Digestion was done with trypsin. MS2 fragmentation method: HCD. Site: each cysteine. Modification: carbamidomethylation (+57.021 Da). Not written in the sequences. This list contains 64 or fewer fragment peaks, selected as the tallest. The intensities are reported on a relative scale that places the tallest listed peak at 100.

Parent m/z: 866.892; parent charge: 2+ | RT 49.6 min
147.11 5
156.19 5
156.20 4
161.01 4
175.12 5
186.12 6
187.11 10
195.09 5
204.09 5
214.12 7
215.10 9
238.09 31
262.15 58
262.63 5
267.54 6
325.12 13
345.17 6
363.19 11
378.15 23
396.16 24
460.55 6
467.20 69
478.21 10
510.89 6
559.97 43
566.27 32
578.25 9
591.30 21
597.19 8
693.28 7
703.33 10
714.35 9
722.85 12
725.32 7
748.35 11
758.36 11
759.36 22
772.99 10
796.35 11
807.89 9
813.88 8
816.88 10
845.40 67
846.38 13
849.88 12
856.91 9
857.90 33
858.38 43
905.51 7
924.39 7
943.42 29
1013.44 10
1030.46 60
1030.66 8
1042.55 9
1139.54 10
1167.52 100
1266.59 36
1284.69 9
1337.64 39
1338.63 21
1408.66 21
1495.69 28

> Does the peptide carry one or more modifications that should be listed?
Yes, this peptide carries carbamylation on the N-terminus.

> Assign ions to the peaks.
| m/z | ion |
|---|---|
| 175.12 | y_1 +R |
| 262.15 | y_2 +S |
| 578.25 | y_5 +SND |
| 725.32 | y_6 +F |
| 796.35 | y_7 +A |
| 943.42 | y_8 +F |
| 1030.46 | y_9 +S |
| 1167.52 | y_10 +H |
| 1266.59 | y_11 +V |
| 1337.64 | y_12 +A |
| 1408.66 | y_13 +A |
| 1495.69 | y_14 +S |
| 748.35 | y_14++ |
| 816.88 | y_15++ +H |
| 238.09 | b_2 +(+43.01)-GH |
| 325.12 | b_3 +S |
| 396.16 | b_4 +A |
| 467.20 | b_5 +A |
| 566.27 | b_6 +V |
| 703.33 | b_7 +H |
| 1013.44 | y_9-NH3 |
| 807.89 | y_15-H2O++ |
| 378.15 | b_4-H2O |
| 858.38 | precursor-NH3++ |

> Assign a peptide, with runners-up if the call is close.
(+43.01)-GHSAAVHSFAFSNDSR - near certain, 99%

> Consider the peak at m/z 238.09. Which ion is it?
That's b_2 at m/z 238.09, in other words the first 2 residues (GH), charge 1+.